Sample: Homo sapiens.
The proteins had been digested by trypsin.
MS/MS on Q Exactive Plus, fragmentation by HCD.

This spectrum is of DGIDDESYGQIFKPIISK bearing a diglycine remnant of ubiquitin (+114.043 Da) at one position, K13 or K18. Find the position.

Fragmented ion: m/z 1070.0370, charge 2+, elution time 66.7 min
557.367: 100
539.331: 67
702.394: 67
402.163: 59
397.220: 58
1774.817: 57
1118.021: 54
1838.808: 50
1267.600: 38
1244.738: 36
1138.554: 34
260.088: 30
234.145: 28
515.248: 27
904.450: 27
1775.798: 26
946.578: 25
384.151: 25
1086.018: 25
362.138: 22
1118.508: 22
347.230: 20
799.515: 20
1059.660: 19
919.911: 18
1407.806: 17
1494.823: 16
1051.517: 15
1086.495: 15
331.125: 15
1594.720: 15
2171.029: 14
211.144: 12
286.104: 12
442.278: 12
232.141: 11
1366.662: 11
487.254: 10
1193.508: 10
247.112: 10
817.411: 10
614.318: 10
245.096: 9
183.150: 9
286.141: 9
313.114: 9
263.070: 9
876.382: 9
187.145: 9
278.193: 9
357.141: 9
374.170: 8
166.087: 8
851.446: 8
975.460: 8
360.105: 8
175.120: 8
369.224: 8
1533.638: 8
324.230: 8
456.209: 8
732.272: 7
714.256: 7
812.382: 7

The peptide is DGIDDESYGQIFK(gg)PIISK, with the modification on K13. Compatible with y2 at 234.145, y3 at 347.230 and y5 at 557.367: K13. Not compatible: K18.

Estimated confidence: very high, 99%
Explained peaks: 234.145 (y2), 347.230 (y3), 557.367 (y5), 799.515 (y6), 946.578 (y7), 1059.660 (y8), 1244.738 (y10), 1407.806 (y11), 1494.823 (y12), 286.141 (b3), 732.272 (b7), 1193.508 (b11), 714.256 (b7-H2O), 1774.817 (b15-H2O), 1775.798 (b15-NH3), 324.230 (int(PII)), 360.105 (int(DDE))